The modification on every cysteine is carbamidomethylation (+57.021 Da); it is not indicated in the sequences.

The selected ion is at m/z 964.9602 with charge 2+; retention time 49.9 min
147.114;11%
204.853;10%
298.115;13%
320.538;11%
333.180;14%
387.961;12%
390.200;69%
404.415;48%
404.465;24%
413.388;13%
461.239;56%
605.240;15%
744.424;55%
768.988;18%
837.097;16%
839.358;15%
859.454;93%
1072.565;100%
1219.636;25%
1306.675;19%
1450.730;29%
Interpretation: GSGGGYGSSFGGVDGLLAGGEK - highly likely, 90%
PTMs: none | Theoretical neutral mass: 1927.8912 Da | Precursor mass error: +7.6 ppm | Cleavages seen: 10 of 21 | Species: Homo sapiens | Observed mass: 1927.906 Da | Residues whose order the peaks leave open: G1-Y6, G7-S8, G11-V13, G15-L17, G20-E21
Fragment matches: y1 at 147.114 | b5-H2O at 298.115 | y3 at 333.180 | y4 at 390.200 | y5 at 461.239 | b8-H2O at 605.240 | y8 at 744.424 | y9 at 859.454 | y12 at 1072.565 | y13 at 1219.636 | y14 at 1306.675 | y16 at 1450.730

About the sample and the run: The sample analysed here came from Homo sapiens. How were the ions fragmented? By HCD.